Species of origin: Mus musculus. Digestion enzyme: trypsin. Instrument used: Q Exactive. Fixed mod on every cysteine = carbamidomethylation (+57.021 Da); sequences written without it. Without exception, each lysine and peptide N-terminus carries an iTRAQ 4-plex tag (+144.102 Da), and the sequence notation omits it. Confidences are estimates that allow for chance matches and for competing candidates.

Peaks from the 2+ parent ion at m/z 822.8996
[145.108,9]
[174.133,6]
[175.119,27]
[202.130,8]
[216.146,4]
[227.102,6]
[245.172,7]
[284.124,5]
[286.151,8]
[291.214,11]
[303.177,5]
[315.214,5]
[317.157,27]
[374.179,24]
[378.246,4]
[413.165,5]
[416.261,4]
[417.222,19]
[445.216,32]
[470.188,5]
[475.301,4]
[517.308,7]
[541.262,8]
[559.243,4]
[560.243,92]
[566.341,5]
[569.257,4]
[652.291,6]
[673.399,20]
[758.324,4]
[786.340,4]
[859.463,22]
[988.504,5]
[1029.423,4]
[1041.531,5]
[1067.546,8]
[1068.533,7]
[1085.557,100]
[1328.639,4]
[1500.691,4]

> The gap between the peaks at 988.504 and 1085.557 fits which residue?
The two peaks differ by 97.053; this matches proline (P), residue mass 97.053.

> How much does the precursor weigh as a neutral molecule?
1643.785 Da, where the mass equals 2 times (m/z − 1.00728).

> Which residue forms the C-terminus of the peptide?
R = arginine.

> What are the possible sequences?
GDGADPEGEGVTLQR
Probability: 99%

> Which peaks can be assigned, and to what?
y1: 175.119
y2: 303.177
y3: 416.261
y4: 517.308
y6: 673.399
y8: 859.463
y9: 988.504
y10: 1085.557
y13: 1328.639
b1: 202.130
b2: 317.157
b3: 374.179
b4: 445.216
b5: 560.243
b7: 786.340
b10: 1029.423
y2-NH3: 286.151
y10-H2O: 1067.546
y10-NH3: 1068.533
a1: 174.133
a4: 417.222
PE internal: 227.102
ADP internal: 284.124
ADPE internal: 413.165
PEGEG internal: 470.188
PEGEGV internal: 569.257
whole tag: 145.108